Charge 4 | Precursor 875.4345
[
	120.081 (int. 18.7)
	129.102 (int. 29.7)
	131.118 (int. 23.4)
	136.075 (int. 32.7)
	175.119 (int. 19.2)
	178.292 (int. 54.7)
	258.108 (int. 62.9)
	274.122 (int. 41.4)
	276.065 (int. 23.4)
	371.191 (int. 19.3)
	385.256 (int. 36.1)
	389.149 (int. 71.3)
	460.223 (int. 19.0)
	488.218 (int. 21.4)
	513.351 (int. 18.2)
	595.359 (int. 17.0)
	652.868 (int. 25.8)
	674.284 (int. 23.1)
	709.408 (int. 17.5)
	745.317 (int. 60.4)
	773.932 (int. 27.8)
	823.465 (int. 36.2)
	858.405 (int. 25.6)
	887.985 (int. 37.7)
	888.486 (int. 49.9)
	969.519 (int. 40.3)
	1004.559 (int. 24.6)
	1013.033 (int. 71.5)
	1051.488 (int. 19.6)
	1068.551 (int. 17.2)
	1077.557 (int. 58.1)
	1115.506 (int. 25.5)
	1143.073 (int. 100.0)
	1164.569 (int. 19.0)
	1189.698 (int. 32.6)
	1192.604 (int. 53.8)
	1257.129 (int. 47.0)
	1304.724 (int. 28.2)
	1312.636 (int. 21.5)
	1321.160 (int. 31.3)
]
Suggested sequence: LC(cam)DVGEAIQEVMESYEVEIDGKTYQVKPIR (prob. 99%)
Chemical formula: C152H244N38O52S2
Precursor error: +0.9 ppm
Matched intensity: 86%
Bonds covered: 21 of 29
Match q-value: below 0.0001
Protein match: Methionine aminopeptidase 2 (Metap2, O08663)
Species: Mus musculus
Precursor neutral mass: 3497.709 Da
Ions assigned: 136.075 = immonium Y, 175.119 = y(1), 258.108 = int. QE, 274.122 = b(2), 276.065 = int. C(cam)D, 371.191 = int. IQE, 385.256 = y(3), 389.149 = b(3), 460.223 = a(4), 488.218 = b(4), 513.351 = y(4), 595.359 = y(10)^2+, 652.868 = y(11)^2+, 674.284 = b(6), 709.408 = y(12)^2+, 745.317 = b(7), 773.932 = y(13)^2+, 823.465 = y(14)^2+, 858.405 = b(8), 887.985 = y(15)^2+, 888.486 = y(15)^2+ 13C, 969.519 = y(16)^2+, 1013.033 = y(17)^2+, 1068.551 = y(18)-H2O^2+, 1077.557 = y(18)^2+, 1115.506 = b(10), 1143.073 = y(19)^2+, 1189.698 = y(10), 1192.604 = y(20)^2+, 1257.129 = y(21)^2+, 1304.724 = y(11), 1312.636 = y(22)-NH3^2+, 1321.160 = y(22)^2+

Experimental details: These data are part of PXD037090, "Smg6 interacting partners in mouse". The sample was obtained from Mus musculus. The sample: material: chromatoid body from testis; genotype: Smg6 germ-cell conditional knockout (Ngn3-Cre); extract: DDX4 immunoprecipitation (chromatoid body isolation). Protease for the digest: trypsin. Instrument: LTQ Orbitrap Elite, HCD.